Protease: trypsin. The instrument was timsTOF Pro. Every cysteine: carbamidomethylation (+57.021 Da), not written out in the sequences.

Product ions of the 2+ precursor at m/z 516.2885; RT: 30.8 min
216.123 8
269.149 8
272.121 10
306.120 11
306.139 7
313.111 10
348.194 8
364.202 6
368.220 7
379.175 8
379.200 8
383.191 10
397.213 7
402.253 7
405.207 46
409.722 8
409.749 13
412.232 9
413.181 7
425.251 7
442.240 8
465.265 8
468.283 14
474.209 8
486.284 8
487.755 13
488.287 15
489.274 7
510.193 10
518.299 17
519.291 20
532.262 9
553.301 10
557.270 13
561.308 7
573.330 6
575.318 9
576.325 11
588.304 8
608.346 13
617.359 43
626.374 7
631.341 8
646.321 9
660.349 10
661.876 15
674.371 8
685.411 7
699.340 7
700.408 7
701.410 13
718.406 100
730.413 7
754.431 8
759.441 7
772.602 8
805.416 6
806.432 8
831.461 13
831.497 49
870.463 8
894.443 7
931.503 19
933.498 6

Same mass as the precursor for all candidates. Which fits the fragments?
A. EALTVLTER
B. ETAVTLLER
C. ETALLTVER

Final answer: A, EALTVLTER. The b and y ion matches total 4 for A, 0 for B and 1 for C.

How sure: 99%
Annotated peaks: {"405.207": "y3", "617.359": "y5", "718.406": "y6", "831.497": "y7"}